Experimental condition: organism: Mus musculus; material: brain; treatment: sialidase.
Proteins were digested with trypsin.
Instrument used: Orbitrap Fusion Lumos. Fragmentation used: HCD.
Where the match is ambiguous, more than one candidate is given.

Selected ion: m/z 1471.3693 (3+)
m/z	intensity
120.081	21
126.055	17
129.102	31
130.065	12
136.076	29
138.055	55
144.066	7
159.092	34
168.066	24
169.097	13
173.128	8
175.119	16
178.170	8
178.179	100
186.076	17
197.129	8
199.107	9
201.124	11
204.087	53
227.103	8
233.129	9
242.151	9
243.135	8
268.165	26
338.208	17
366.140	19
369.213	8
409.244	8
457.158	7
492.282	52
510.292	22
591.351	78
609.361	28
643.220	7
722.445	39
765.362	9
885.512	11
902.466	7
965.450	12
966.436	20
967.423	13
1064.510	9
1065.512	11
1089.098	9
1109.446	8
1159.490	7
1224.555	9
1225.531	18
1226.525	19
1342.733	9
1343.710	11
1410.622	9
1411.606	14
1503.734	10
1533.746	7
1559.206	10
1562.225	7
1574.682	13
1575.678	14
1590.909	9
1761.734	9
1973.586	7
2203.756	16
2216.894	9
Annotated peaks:
immonium Y 136.076
immonium W 159.092
y1 175.119
a2 197.129
b3 338.208
y6 765.362
y8 965.450
y9 1064.510
y9 isotope 1065.512
y10 1224.555
y11 1410.622
Likeliest peptide: (-17.03)-QILSTVIYESELQLELPAVSPEDDGEYWC(+57.02)VAENQYGQR (prob. 60%); else VHTGERPYEC(+57.02)DTC(+57.02)GKAFSQSTHLTQHQRIHTGEKPYR (prob. 10%)
The evidence is split between these peptides.
Observed mass: 4411.086 Da